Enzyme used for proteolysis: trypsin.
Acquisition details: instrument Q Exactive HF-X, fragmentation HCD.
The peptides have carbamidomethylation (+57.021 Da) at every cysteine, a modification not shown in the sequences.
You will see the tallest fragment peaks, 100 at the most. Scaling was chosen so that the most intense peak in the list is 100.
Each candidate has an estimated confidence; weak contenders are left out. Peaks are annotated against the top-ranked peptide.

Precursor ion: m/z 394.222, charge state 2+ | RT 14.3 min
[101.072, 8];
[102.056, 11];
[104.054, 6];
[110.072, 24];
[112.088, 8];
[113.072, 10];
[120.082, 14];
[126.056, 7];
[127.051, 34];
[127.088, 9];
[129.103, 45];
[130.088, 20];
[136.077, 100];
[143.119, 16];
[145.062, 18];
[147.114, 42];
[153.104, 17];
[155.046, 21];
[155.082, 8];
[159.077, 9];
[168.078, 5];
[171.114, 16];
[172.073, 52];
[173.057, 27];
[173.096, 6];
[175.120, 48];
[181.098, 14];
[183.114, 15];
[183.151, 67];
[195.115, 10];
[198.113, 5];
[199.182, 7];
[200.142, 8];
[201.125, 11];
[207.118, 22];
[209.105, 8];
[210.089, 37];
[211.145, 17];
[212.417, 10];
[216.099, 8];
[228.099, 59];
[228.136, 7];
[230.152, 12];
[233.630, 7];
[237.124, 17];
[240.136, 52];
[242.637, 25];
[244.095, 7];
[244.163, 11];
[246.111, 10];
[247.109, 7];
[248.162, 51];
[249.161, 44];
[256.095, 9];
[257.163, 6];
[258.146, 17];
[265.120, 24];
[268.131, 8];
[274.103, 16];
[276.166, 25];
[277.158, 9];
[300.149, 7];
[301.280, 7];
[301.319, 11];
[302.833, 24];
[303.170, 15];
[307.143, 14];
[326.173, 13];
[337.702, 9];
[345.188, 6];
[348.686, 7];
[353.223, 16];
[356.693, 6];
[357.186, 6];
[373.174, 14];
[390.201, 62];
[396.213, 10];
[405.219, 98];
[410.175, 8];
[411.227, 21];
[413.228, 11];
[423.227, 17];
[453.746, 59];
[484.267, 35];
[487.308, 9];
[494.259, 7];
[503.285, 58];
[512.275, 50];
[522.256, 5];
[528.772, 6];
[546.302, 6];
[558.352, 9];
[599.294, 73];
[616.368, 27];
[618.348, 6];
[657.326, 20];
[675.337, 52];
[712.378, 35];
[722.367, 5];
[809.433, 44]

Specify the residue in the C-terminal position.
It is lysine (K).

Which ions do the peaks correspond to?
y1 (147.114); y3 (390.201); y4 (503.285); y5 (616.368); b2 (172.073); y1-H2O (129.103); y1-NH3 (130.088); y2-H2O (258.146); y3-NH3 (373.174); b2-NH3 (155.046); b3-NH3 (268.131); a3 (257.163); imm. E (102.056)

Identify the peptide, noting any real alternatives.
GNILNEK, probability 0.98
Looks chimeric with: DGTPPIDAHTR/3 at m/z 393.87, with b2 (173.057); y1 (175.120); b3 (274.103); y2 (276.166); y3 (413.228); y4 (484.267); y5 (599.294); y6 (712.378); y7 (809.433)